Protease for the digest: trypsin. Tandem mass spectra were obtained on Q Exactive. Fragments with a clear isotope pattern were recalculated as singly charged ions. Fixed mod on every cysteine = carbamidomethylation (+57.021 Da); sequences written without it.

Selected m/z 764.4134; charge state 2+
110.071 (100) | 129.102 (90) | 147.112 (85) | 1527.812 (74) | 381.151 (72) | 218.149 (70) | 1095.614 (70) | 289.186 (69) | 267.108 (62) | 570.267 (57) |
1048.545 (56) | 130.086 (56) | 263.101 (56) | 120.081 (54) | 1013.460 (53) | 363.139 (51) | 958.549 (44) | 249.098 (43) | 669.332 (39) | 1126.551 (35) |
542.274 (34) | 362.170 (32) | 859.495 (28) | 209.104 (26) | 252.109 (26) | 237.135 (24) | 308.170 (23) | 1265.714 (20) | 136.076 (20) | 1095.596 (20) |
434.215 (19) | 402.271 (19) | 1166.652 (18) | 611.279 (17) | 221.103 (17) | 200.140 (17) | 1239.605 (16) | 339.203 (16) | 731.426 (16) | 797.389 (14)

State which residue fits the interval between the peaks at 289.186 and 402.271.
Taking the difference yields 113.085, in agreement with leucine or isoleucine (L/I), residue mass 113.084.

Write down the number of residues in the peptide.
A total of 14 residues.

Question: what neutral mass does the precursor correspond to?
Result 1526.812 Da; calc: (m/z − 1.00728) × 2.

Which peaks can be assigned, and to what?
110.071 (imm H), 120.081 (imm F), 129.102 (y1-H2O), 130.086 (y1-NH3), 147.112 (y1), 200.140 (y2-H2O), 209.104 (internal-AH), 218.149 (y2), 237.135 (internal-HV), 263.101 (b2), 289.186 (y3), 308.170 (internal-VAH), 362.170 (b3), 402.271 (y4), 542.274 (a5), 570.267 (b5), 669.332 (b6), 731.426 (y7), 797.389 (b7), 859.495 (y8), 958.549 (y9), 1013.460 (b9), 1095.614 (y10), 1126.551 (b10), 1166.652 (y11), 1265.714 (y12), 1527.812 (prec)

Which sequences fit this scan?
FDVAHVQSEIIAAK
Probability: 0.99
Other contenders: none

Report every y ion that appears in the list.
y1, y2, y3, y4, y7, y8, y9, y10, y11 and y12.